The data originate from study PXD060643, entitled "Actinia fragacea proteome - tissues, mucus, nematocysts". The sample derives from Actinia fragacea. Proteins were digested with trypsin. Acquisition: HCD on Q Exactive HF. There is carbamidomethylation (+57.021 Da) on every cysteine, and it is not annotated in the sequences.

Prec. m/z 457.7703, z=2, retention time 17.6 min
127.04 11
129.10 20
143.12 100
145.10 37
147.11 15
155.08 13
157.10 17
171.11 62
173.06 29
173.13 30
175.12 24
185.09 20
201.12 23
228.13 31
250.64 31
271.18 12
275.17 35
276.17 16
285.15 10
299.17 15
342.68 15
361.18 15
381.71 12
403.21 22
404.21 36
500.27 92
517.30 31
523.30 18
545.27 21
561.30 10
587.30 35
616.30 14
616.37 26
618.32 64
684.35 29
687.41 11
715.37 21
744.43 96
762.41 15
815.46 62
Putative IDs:
1. VAGAVIEGAK, very high, 99%
Molecular formula: C40H71N11O13
Precursor error: +3.0 ppm
Explained intensity: 51%
Backbone bonds with an ion: 8 of 9
Measured neutral mass: 913.526 Da
Specificity: one end was not made by the enzyme
Fragment assignments:
ion	m/z
a2	143.12
y8	744.43
y9	815.46
b2	171.11
y4	404.21
y3	275.17
y5	517.30
y5-NH3(2+)	250.64
b3	228.13
y6	616.37
y2-NH3	201.12
y1-H2O	129.10
y1	147.11
b4	299.17
a4	271.18
y7	687.41